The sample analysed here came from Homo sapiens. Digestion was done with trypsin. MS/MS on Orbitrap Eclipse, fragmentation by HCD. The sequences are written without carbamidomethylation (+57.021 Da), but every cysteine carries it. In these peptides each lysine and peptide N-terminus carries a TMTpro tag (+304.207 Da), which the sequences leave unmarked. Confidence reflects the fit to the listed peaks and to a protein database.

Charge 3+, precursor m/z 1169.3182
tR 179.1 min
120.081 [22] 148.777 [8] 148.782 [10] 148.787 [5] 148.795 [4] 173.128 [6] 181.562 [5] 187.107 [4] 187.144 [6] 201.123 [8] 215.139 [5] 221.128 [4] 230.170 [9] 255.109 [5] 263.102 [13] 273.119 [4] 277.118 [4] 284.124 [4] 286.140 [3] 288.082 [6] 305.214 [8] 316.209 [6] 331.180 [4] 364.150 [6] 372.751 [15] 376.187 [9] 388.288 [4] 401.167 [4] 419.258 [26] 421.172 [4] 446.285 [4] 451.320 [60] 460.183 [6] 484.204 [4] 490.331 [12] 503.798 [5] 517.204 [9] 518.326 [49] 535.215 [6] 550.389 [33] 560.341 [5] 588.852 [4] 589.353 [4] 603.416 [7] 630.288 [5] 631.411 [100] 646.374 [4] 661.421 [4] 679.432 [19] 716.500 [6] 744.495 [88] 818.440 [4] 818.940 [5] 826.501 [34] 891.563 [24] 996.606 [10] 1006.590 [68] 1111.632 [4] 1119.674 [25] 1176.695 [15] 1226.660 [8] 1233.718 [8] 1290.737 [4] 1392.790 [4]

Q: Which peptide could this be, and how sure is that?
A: NVLIFDLGGGTFDVSILTIDDGIFEVK
Chance of being right: 0.99

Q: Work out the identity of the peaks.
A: 120.081 (F immonium) | 173.128 (int. SI-CO) | 187.107 (int. VS) | 187.144 (int. LT-CO) | 201.123 (int. SI) | 215.139 (int. LT) | 263.102 (int. FD) | 273.119 (int. GGGT) | 277.118 (int. FE) | 286.140 (int. DLG) | 288.082 (int. DDG) | 305.214 (whole tag) | 364.150 (int. TFD) | 376.187 (int. IFD) | 401.167 (int. IDDG) | 419.258 (b(1)) | 421.172 (int. GTFD) | 451.320 (y(1)) | 490.331 (a(2)) | 518.326 (b(2)) | 550.389 (y(2)) | 603.416 (a(3)) | 631.411 (b(3)) | 661.421 (y(3)-H2O) | 679.432 (y(3)) | 716.500 (a(4)) | 744.495 (b(4)) | 826.501 (y(4)) | 891.563 (b(5)) | 996.606 (y(6)) | 1006.590 (b(6)) | 1111.632 (y(7)) | 1119.674 (b(7)) | 1176.695 (b(8)) | 1226.660 (y(8)) | 1233.718 (b(9)) | 1290.737 (b(10))

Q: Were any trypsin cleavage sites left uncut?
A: Zero missed sites.

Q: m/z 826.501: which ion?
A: Ion y(4) is the peak at m/z 826.501: the last 4 residues (FEVK), charge 1+.

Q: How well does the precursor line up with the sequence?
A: Calculated m/z: 1169.3157; error: +2.1 ppm.